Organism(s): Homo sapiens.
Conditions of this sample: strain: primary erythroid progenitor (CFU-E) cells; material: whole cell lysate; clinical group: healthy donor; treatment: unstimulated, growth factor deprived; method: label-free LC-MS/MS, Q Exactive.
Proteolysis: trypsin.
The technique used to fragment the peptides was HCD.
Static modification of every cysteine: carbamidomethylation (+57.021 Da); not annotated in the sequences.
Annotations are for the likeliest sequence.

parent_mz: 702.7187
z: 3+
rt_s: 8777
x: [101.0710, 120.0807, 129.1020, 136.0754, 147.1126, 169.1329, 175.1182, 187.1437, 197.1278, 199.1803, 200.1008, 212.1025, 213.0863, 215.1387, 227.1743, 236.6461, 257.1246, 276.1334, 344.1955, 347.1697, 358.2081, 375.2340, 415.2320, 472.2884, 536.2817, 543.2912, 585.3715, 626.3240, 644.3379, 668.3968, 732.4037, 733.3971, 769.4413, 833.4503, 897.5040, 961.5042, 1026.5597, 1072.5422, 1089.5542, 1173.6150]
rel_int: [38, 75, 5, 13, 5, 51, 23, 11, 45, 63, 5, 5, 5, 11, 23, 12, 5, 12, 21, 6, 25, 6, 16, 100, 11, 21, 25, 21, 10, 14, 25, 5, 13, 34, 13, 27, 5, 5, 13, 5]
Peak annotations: 175.12: y1+ +R, 375.23: y3+ +SI, 472.29: y4+ +P, 236.65: y4++, 585.37: y5+ +L, 732.40: y6+ +M(+15.99), 833.45: y7+ +T, 961.50: y8+ +Q, 227.17: b2+ +LL, 358.21: y3-NH3+, 1072.54: y9-NH3+, 536.28: y9-H2O++, 199.18: a2+, 169.13: int. PV-CO, 197.13: int. PV, 200.10: int. AQ, 257.12: int. QQ, 276.13: int. FQ, 344.20: int. PVF, 347.17: int. FAQ, 415.23: int. PVFA, 543.29: int. PVFAQ, 644.34: int. PVFAQT, 101.07: Imm-Q, 120.08: Imm-F
Rank 1: LLPVFAQTFQQTM(+15.99)LPSIR (confidence 99%)
Theoretical neutral mass: 2105.1343 Da
Error: -0.0 ppm
Matched intensity: 83%
Bonds covered: 8 of 17
Protein match: E3 ubiquitin-protein ligase HECTD1 (HECTD1, Q9ULT8)
Residues: 524-541
Taxon: Homo sapiens
Precursor neutral mass: 2105.134 Da